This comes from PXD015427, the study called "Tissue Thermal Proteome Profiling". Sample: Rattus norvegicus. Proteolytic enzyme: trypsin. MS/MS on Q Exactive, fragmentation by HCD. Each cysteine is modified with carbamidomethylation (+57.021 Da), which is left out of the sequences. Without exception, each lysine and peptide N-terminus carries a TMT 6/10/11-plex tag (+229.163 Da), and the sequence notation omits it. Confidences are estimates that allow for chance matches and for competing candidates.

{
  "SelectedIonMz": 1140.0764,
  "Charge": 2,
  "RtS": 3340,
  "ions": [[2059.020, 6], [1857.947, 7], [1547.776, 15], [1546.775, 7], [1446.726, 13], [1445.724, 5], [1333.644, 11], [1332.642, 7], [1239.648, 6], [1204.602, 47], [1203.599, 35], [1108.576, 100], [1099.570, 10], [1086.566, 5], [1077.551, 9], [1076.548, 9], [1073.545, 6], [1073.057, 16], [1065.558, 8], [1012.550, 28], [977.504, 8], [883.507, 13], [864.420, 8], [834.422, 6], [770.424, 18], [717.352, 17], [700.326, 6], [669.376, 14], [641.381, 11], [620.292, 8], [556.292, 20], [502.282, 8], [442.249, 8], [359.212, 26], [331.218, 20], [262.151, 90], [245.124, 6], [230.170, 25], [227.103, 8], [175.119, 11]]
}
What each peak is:
| m/z | ion |
|---|---|
| 175.119 | y1 |
| 262.151 | y2 |
| 717.352 | y7 |
| 864.420 | y8 |
| 977.504 | y9 |
| 1203.599 | y11 |
| 1332.642 | y12 |
| 1445.724 | y13 |
| 1546.775 | y14 |
| 359.212 | b1 |
| 620.292 | b3 |
| 834.422 | b5 |
| 1076.548 | b7 |
| 245.124 | y2-NH3 |
| 700.326 | y7-NH3 |
| 442.249 | b2-CH4SO |
| 556.292 | b3-CH4SO |
| 669.376 | b4-CH4SO |
| 770.424 | b5-CH4SO |
| 883.507 | b6-CH4SO |
| 1012.550 | b7-CH4SO |
| 331.218 | a1 |
| 230.170 | intact tag |
| 1077.551 | b7 isotope |
| 1204.602 | y11 isotope |
| 1333.644 | y12 isotope |
Interpretation: EM[Oxidation]NLTLEPEIFPAATDSR - 0.99
Bond coverage: 11 of 17
Observed mass: 2278.138 Da